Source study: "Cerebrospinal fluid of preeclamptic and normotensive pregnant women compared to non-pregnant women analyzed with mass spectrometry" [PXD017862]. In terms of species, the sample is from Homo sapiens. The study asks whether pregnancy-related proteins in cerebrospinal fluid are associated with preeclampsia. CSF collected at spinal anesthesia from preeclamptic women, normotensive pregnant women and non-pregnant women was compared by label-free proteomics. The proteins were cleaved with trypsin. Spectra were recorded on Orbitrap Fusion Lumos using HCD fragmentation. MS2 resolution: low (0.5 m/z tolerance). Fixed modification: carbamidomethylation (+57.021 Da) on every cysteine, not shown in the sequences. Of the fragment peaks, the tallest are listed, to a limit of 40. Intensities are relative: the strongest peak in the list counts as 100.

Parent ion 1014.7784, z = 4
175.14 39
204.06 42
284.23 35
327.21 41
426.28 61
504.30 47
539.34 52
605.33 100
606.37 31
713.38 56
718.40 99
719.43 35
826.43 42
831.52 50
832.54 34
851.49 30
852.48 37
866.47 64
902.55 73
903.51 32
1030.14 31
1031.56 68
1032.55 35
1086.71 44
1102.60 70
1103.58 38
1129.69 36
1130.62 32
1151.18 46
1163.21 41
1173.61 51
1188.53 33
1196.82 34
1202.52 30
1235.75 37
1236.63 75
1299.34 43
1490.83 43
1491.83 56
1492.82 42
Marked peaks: 175.14 = y1, 327.21 = b4, 426.28 = b5, 504.30 = y4, 539.34 = b6, 605.33 = y5, 606.37 = y5+i, 718.40 = y6, 719.43 = y6+i, 831.52 = y7, 832.54 = y7+i, 851.49 = b9, 902.55 = y8, 903.51 = y8+i, 1030.14 = y19²⁺, 1031.56 = y9, 1032.55 = y9+i, 1102.60 = y10, 1103.58 = y10+i, 1173.61 = y11, 1235.75 = b12, 1490.83 = b15
Possible sequences:
- ALAAVLLQALDRPASPPAPSGSQ(+0.98)QGPEEEAAEALLTETVR selected as M+1	0.40
- ALAAVLLQALDRPASPPAPSGSQQ(+0.98)GPEEEAAEALLTETVR selected as M+1	0.40
- something else	0.20
Measured neutral mass: 4055.084 Da (M+1 peak)